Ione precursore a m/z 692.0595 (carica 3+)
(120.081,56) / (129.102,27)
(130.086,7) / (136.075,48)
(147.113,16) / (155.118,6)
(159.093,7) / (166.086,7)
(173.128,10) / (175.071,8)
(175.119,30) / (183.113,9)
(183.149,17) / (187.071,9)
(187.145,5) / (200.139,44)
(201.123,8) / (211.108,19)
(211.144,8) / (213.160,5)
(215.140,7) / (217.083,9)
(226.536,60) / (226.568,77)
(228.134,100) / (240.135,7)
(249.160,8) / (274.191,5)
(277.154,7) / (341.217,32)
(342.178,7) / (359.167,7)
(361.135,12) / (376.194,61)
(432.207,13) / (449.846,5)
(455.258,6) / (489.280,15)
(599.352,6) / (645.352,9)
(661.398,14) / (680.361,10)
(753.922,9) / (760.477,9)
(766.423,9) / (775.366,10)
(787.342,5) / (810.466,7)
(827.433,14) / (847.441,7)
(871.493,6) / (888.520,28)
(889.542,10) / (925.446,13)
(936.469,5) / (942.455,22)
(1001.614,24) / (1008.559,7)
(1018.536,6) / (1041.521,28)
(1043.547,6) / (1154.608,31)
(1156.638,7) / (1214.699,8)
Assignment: NLNLLYENVIQVSSIAKR (confidence 0.99)
Matched intensity: 33%
Bonds covered: 10 of 17
Source protein: 6-phosphogluconate dehydrogenase, decarboxylating (Ferpe_0141, H9U9V3)
Residues: 398-415
Neutral mass: 2073.157 Da
Annotated peaks:
(120.081,56) "n/a" / (129.102,27) "n/a"
(130.086,7) "n/a" / (136.075,48) "immonium Y"
(147.113,16) "n/a" / (155.118,6) "n/a"
(159.093,7) "n/a" / (166.086,7) "n/a"
(173.128,10) "n/a" / (175.071,8) "n/a"
(175.119,30) "y(1)+" / (183.113,9) "n/a"
(183.149,17) "n/a" / (187.071,9) "n/a"
(187.145,5) "n/a" / (200.139,44) "a(2)+"
(201.123,8) "n/a" / (211.108,19) "b(2)-NH3+"
(211.144,8) "n/a" / (213.160,5) "n/a"
(215.140,7) "n/a" / (217.083,9) "n/a"
(226.536,60) "n/a" / (226.568,77) "n/a"
(228.134,100) "b(2)+" / (240.135,7) "n/a"
(249.160,8) "n/a" / (274.191,5) "n/a"
(277.154,7) "n/a" / (341.217,32) "n/a"
(342.178,7) "b(3)+" / (359.167,7) "n/a"
(361.135,12) "n/a" / (376.194,61) "n/a"
(432.207,13) "n/a" / (449.846,5) "n/a"
(455.258,6) "b(4)+" / (489.280,15) "n/a"
(599.352,6) "y(11)-NH3++" / (645.352,9) "n/a"
(661.398,14) "y(6)+" / (680.361,10) "n/a"
(753.922,9) "y(13)++" / (760.477,9) "y(7)+"
(766.423,9) "n/a" / (775.366,10) "n/a"
(787.342,5) "n/a" / (810.466,7) "y(14)++"
(827.433,14) "n/a" / (847.441,7) "n/a"
(871.493,6) "y(8)-NH3+" / (888.520,28) "y(8)+"
(889.542,10) "n/a" / (925.446,13) "n/a"
(936.469,5) "n/a" / (942.455,22) "n/a"
(1001.614,24) "y(9)+" / (1008.559,7) "n/a"
(1018.536,6) "n/a" / (1041.521,28) "n/a"
(1043.547,6) "n/a" / (1154.608,31) "n/a"
(1156.638,7) "n/a" / (1214.699,8) "y(11)+"
Probably co-isolated: VQLVDFGTFEVK (2+, m/z 691.37): 147.11 = y(1)+ | 341.22 = b(3)+ | 680.36 = y(6)+ | 827.43 = y(7)+ | 942.46 = y(8)+ | 1041.52 = y(9)+ | 1154.61 = y(10)+

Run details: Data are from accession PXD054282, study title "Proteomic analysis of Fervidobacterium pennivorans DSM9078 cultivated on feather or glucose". Taxonomy: Fervidobacterium pennivorans DSM 9078. Recorded for this sample: strain: DSM 9078; genome: CP003260. The proteins were cleaved with trypsin. Measurements were performed with Orbitrap Exploris 480 as the instrument.